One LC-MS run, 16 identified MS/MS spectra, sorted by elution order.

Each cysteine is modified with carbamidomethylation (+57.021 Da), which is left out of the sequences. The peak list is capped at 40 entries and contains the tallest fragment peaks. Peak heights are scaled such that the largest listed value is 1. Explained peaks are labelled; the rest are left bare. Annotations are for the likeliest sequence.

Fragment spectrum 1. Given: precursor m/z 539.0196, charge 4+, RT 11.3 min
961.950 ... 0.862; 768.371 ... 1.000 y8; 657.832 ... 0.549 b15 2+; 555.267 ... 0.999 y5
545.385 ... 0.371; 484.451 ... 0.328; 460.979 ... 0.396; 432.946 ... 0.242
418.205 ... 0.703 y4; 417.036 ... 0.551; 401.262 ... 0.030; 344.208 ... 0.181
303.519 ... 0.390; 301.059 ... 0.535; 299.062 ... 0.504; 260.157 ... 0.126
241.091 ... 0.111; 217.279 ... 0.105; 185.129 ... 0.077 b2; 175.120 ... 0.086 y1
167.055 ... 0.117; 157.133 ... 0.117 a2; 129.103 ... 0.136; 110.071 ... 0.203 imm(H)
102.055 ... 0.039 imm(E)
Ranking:
* ALEHGTAAAAGHGAVAAAAHGGER (confidence 0.90)
Elemental formula: C89H141N33O30 | Monoisotopic mass: 2152.0522 Da | Species: Chlamydomonas reinhardtii | Residues the ladder does not order: A1-L2, E3-V15, G21-E23

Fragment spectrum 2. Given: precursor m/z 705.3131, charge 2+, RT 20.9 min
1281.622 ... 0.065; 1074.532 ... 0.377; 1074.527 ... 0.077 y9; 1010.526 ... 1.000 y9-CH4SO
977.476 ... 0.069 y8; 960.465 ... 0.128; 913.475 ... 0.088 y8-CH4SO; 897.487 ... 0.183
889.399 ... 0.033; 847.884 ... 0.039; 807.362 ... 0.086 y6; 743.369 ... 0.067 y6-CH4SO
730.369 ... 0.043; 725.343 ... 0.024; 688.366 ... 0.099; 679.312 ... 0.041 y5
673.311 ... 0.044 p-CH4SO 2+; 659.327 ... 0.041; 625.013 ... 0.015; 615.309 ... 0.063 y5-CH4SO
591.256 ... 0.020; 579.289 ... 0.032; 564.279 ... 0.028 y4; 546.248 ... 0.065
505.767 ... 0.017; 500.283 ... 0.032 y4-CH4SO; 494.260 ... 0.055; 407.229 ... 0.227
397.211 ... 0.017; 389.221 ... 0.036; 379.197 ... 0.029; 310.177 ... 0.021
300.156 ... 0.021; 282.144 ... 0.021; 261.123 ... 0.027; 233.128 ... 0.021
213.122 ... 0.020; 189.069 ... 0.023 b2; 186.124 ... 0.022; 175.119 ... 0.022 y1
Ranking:
* GMM[Oxidation]PGIQDM[Oxidation]LER (confidence 0.85)
* something else (confidence 0.15)
Elemental formula: C56H96N16O20S3 | Monoisotopic mass: 1408.6149 Da | Residues the ladder does not order: G1-M2, G5-I6, M9-E11

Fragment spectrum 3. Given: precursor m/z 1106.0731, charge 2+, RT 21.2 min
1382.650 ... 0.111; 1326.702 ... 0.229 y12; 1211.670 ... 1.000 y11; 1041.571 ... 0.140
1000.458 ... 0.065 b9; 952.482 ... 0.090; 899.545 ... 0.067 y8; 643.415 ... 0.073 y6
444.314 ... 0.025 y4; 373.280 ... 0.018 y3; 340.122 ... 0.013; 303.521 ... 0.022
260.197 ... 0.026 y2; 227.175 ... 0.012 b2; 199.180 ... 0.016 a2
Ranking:
* IISSQNNQDPSQQQAQAILK (confidence 0.90)
Elemental formula: C92H155N29O34 | Monoisotopic mass: 2210.1291 Da | Species: Chlamydomonas reinhardtii | Residues the ladder does not order: S3-Q8, P10-Q12, A15-Q16, L19-K20

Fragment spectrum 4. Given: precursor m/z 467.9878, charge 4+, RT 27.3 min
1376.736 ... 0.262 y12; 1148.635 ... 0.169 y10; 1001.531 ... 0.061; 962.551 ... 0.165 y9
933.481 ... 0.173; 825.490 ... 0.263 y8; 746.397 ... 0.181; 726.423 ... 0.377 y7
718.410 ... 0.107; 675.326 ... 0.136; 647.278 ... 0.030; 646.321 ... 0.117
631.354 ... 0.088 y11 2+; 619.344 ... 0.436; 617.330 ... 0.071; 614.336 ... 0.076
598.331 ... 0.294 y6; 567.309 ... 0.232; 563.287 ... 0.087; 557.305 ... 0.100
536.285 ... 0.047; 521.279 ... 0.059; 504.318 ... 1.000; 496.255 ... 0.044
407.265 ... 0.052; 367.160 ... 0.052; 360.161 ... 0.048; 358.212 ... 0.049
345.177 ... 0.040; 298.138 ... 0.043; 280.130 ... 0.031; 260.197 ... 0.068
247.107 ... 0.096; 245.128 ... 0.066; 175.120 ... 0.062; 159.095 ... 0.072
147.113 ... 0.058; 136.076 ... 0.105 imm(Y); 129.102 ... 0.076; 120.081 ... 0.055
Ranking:
* EYAEDIWHVKPARPSA (confidence 0.90)
Elemental formula: C85H125N23O25 | Monoisotopic mass: 1867.9217 Da | Species: Chlamydomonas reinhardtii | Residues the ladder does not order: E1-E4, P11-A16

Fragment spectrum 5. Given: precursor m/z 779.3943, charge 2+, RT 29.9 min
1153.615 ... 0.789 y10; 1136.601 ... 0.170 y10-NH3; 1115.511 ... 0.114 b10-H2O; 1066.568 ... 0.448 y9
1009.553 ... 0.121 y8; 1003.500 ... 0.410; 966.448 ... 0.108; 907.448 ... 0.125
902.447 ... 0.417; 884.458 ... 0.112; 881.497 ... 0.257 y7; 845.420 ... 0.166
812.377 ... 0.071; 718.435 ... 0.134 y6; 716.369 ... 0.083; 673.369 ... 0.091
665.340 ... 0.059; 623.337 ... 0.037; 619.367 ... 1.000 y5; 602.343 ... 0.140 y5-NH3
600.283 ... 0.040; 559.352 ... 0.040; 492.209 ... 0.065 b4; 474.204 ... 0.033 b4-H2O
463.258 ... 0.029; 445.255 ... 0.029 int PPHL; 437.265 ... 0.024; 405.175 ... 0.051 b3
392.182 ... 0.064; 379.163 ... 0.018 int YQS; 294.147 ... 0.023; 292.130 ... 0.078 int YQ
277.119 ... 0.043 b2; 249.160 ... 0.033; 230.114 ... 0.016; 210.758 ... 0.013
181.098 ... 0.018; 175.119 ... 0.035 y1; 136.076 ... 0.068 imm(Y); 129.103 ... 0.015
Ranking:
* [Acetyl]-AYQSGQYVPPHLR (confidence 0.99)
Elemental formula: C71H104N20O20 | Monoisotopic mass: 1556.7736 Da | Species: Chlamydomonas reinhardtii | Residues the ladder does not order: A1-Y2, P9-L12

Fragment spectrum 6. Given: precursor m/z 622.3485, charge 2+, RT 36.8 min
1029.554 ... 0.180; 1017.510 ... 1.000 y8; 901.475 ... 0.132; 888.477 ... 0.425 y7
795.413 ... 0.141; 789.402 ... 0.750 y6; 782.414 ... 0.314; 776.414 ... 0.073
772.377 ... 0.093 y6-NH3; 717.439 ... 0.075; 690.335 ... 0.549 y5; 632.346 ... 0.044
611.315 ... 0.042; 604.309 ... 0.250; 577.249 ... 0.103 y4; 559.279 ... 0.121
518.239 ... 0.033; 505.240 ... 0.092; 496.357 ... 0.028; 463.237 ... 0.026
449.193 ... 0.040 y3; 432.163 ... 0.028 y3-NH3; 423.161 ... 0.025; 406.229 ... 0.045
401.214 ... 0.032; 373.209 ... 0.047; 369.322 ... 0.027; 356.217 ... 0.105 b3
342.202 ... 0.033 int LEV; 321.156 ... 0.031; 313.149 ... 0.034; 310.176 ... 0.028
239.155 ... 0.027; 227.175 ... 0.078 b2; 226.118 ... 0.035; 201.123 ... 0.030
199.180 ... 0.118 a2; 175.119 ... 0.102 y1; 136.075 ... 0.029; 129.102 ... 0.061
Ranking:
* LLEVVLQNCR (confidence 0.90)
Elemental formula: C53H94N16O16S | Monoisotopic mass: 1242.6754 Da | Species: Chlamydomonas reinhardtii | Residues the ladder does not order: N8-C9

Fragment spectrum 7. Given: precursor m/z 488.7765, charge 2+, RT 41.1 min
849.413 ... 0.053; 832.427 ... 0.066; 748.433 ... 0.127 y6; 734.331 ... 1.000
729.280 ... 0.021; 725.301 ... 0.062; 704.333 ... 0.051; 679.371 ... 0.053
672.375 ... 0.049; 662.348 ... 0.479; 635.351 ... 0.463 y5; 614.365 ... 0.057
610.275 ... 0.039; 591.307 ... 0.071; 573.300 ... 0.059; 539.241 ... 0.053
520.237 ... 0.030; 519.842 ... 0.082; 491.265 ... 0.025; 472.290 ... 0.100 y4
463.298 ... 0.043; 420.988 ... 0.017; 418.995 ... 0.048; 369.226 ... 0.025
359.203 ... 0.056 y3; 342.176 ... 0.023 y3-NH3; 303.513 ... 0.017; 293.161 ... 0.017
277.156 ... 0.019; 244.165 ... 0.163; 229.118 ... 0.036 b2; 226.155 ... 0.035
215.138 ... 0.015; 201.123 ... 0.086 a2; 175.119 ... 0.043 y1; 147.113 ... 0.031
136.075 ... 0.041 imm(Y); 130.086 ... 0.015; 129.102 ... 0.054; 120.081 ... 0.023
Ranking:
* DLIYLPSR (confidence 0.99)
Elemental formula: C45H73N11O13 | Monoisotopic mass: 975.5389 Da | Species: Chlamydomonas reinhardtii | Residues the ladder does not order: D1-L2, P6-S7

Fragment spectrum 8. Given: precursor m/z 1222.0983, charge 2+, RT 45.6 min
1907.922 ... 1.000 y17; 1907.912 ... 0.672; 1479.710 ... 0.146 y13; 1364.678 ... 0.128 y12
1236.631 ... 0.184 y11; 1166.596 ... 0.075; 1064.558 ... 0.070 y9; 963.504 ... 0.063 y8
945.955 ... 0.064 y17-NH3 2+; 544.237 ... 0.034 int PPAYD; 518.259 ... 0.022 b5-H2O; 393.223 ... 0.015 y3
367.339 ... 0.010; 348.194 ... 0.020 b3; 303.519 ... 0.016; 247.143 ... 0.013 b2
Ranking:
* FVTSTPPAYDQATTNTNQLAFR (confidence 0.90)
Elemental formula: C108H163N29O36 | Monoisotopic mass: 2442.1816 Da | Species: Chlamydomonas reinhardtii | Residues the ladder does not order: F1-V2, S4-T5, P6-Y9, A12-T13, N15-L19, A20-R22

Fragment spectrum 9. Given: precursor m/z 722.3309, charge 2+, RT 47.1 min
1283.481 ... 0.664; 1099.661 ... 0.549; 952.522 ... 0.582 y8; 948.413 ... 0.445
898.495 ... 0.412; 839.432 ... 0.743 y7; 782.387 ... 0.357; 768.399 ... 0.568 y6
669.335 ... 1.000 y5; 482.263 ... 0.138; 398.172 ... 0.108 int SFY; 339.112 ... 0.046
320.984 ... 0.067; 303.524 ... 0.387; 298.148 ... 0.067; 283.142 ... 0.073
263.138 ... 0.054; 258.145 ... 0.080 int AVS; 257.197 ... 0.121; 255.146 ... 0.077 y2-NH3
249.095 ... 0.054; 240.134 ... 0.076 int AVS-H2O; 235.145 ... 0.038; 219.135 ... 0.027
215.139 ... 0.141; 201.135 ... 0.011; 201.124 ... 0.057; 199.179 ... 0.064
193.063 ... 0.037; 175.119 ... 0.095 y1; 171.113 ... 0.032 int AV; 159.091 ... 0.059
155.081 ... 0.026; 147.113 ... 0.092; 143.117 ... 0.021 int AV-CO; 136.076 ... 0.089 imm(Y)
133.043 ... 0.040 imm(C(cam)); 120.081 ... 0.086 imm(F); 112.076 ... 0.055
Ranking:
* SDCELAVSFYPR (confidence 0.90)
Elemental formula: C63H94N16O21S | Monoisotopic mass: 1442.6500 Da | Species: Chlamydomonas reinhardtii | Residues the ladder does not order: S1-E4, S8-P11

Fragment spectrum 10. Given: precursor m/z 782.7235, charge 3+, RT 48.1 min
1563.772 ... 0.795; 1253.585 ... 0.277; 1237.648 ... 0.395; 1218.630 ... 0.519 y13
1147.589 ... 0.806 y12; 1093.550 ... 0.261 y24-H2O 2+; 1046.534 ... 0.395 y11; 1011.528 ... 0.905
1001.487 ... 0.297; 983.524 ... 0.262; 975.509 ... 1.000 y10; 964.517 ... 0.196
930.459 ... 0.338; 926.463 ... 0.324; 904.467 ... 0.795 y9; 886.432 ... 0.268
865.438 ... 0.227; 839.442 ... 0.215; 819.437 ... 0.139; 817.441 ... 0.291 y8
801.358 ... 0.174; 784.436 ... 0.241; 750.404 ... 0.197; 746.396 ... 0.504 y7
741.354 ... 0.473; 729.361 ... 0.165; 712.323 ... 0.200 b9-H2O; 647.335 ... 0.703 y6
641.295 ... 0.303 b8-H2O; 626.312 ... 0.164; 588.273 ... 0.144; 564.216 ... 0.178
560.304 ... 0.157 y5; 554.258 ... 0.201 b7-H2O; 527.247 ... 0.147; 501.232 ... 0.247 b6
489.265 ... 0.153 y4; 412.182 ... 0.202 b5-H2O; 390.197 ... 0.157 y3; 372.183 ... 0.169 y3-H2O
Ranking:
* AAESAAASAAQAQATAASAVSAVQDK (confidence 0.90)
Elemental formula: C95H160N30O39 | Monoisotopic mass: 2345.1459 Da | Species: Chlamydomonas reinhardtii | Residues the ladder does not order: A1-A6, A7-Q13, Q24-K26

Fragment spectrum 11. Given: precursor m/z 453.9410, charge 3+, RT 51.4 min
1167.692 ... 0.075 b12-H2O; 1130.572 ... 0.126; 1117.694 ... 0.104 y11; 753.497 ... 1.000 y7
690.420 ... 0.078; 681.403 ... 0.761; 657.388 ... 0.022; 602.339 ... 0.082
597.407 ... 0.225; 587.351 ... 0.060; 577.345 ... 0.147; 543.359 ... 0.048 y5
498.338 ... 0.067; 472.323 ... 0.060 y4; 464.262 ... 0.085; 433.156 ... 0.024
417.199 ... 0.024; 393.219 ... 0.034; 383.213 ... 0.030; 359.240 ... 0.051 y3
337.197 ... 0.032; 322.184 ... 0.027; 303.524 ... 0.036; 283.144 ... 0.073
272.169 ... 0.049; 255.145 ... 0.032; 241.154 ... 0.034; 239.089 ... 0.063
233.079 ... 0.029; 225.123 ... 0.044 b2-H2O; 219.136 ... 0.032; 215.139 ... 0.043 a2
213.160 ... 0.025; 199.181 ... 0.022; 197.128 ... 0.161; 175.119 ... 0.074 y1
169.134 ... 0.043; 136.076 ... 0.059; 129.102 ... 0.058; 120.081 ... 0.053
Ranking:
* ELGVAHPLALLAR (confidence 0.99)
Elemental formula: C62H106N18O16 | Monoisotopic mass: 1358.8034 Da | Species: Chlamydomonas reinhardtii | Residues the ladder does not order: E1-L2, G3-H6, P7-L8, L11-A12

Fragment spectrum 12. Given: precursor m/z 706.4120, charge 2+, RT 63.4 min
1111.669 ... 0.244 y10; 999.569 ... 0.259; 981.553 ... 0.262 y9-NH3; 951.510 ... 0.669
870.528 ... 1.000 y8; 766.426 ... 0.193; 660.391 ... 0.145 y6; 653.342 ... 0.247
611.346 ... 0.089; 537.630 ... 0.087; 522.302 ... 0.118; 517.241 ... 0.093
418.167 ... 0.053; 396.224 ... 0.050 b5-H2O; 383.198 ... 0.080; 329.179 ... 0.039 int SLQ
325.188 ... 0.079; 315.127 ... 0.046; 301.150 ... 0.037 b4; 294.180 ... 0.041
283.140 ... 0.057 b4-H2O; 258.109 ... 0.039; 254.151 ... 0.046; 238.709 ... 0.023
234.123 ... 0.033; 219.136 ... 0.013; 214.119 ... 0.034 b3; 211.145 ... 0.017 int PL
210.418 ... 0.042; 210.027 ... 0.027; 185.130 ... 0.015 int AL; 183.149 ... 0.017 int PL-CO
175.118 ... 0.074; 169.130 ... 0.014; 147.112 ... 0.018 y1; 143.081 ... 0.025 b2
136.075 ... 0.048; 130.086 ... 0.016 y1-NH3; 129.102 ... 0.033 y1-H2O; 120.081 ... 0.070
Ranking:
* AAASLQPLIDTALK (confidence 0.90)
Elemental formula: C63H110N16O20 | Monoisotopic mass: 1410.8082 Da | Species: Chlamydomonas reinhardtii | Residues the ladder does not order: L5-Q6, P7-L8, I9-L13

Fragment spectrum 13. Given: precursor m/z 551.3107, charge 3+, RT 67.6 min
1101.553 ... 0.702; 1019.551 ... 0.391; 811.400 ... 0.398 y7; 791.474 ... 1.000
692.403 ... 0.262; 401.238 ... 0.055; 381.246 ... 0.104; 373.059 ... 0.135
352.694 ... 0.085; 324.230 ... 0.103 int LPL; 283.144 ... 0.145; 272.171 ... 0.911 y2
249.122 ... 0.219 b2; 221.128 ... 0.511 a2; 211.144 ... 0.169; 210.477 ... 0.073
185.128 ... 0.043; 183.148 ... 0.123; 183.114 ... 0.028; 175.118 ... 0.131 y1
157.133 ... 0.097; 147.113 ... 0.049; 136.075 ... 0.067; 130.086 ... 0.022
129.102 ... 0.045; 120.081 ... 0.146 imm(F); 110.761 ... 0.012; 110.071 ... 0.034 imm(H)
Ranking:
* TFLPLLGVTSVHDPR (confidence 0.90)
Elemental formula: C76H122N20O21 | Monoisotopic mass: 1650.9093 Da | Species: Chlamydomonas reinhardtii | Residues the ladder does not order: T1-F2, L3-V8, T9-D13

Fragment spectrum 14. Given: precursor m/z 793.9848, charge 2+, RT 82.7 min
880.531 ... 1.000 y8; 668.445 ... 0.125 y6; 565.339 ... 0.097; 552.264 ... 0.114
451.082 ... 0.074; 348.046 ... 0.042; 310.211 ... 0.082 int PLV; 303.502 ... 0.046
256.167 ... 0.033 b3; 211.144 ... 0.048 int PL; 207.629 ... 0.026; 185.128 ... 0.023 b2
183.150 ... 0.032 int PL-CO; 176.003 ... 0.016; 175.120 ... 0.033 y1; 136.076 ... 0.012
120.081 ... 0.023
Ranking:
* ALAPLVAAPDVAPLLR (confidence 0.90)
Elemental formula: C74H127N19O19 | Monoisotopic mass: 1585.9556 Da | Species: Chlamydomonas reinhardtii | Residues the ladder does not order: A1-L2, P4-A8, P9-D10, V11-L15

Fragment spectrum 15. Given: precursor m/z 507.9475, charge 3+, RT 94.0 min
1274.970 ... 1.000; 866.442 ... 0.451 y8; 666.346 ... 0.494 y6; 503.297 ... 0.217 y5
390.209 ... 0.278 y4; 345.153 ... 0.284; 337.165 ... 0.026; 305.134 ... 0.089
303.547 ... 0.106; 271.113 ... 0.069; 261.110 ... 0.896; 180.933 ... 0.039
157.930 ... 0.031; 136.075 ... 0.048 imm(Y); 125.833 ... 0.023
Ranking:
* AAISSLLAEYLGASR (confidence 0.90)
Elemental formula: C67H112N18O22 | Monoisotopic mass: 1520.8199 Da | Species: Chlamydomonas reinhardtii | Residues the ladder does not order: A1-L7, A8-E9, G12-R15

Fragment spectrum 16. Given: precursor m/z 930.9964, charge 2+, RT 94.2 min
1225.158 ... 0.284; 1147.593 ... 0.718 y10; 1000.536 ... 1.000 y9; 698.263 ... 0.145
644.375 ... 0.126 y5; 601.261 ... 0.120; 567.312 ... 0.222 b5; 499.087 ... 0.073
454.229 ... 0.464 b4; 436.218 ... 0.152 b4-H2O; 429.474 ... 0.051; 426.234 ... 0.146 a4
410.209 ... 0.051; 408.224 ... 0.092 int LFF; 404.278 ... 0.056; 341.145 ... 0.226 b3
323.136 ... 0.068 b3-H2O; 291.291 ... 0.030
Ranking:
* [Gln->pyro-Glu]-QQTLLFFPSTALQQQK (confidence 0.90)
Elemental formula: C86H133N21O25 | Monoisotopic mass: 1859.9781 Da | Species: Chlamydomonas reinhardtii | Residues the ladder does not order: Q1-T3, P8-A11, L12-K16

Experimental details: Sample organism: Chlamydomonas reinhardtii. The digesting enzyme was trypsin. Data were collected on Q Exactive HF.